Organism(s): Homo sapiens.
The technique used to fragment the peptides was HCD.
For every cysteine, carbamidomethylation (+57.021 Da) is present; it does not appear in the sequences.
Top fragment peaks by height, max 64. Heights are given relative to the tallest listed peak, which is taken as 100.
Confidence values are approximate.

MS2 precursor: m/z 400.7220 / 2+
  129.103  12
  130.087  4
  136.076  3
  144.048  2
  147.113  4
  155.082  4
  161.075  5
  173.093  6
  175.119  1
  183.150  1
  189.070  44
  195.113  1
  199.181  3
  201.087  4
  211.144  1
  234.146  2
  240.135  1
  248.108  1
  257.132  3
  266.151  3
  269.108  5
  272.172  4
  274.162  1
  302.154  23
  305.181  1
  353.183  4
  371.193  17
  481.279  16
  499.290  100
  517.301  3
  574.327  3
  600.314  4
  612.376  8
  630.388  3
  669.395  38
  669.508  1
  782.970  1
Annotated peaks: y1 +K = 147.113, y2 +S = 234.146, y3 +A = 305.181, y5 +PP = 499.290, y6 +L = 612.376, y7 +G = 669.395, b2 +MG = 189.070, b3 +L = 302.154, y1-H2O = 129.103, y1-NH3 = 130.087, y5-H2O = 481.279, a2 = 161.075, a3 = 274.162, int LP-CO = 183.150, int PP = 195.113, int LP = 211.144, int PPA = 266.151, int PPAS = 353.183
Top hit: MGLPPASK
Confidence: confident
From protein: Phosphatidate phosphatase LPIN3 (LPIN3, Q9BQK8) | Protein positions: 337-344 | Neutral mass: 799.429 Da